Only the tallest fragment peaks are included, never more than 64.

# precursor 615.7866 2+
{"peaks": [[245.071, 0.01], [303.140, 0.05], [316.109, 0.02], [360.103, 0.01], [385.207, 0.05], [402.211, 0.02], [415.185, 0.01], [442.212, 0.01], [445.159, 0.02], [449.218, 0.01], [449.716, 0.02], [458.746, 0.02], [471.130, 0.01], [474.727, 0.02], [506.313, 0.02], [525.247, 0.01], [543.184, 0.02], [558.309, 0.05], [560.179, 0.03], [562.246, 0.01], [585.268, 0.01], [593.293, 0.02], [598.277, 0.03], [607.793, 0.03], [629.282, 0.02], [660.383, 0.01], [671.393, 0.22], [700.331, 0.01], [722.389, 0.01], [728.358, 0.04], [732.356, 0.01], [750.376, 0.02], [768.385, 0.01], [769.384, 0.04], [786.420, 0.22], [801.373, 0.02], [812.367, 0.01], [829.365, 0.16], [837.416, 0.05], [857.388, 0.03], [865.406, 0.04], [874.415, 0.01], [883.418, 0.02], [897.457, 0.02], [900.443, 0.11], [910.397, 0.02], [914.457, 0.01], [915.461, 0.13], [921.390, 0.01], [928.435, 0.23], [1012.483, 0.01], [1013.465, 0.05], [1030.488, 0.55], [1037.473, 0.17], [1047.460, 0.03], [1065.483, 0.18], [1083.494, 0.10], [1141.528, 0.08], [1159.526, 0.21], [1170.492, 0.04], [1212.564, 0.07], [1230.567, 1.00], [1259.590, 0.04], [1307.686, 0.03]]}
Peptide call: AEDEDLRVHF
Match confidence: very strong, 99%
Modified residues: none | Calculated monoisotopic mass: 1229.5677 Da | Mass error: -7.3 ppm | Backbone bonds with an ion: 9 of 9 | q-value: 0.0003 | Source protein: X-ray repair cross-complementing protein 6 (XRCC6, P12956) | Protein positions: 224-233 | Precursor neutral mass: 1229.559 Da
Marked peaks: 245.071 = int ED, 303.140 = y2, 316.109 = b3, 360.103 = int DED, 402.211 = y3, 415.185 = b7++, 445.159 = b4, 449.716 = y7-NH3++, 506.313 = int LRVH, 558.309 = y4, 560.179 = b5, 671.393 = y5, 769.384 = y6-NH3, 786.420 = y6, 801.373 = a7, 829.365 = b7, 897.457 = y7-H2O, 900.443 = a8, 915.461 = y7, 928.435 = b8, 1012.483 = y8-H2O, 1013.465 = y8-NH3, 1030.488 = y8, 1065.483 = b9, 1141.528 = y9-H2O, 1159.526 = y9, 1230.567 = p

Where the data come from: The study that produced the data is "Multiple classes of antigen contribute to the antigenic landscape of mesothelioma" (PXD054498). Species sampled: Homo sapiens. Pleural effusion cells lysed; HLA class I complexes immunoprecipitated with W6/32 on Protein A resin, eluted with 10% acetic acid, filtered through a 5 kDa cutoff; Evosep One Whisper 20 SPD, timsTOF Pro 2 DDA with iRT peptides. The sample: material: pleural effusion cells; clinical group: epithelioid malignant pleural mesothelioma; extract: HLA class I peptides (W6/32 immunoprecipitation). Undigested sample; no protease applied. Measured on Bruker Daltonics timsTOF series.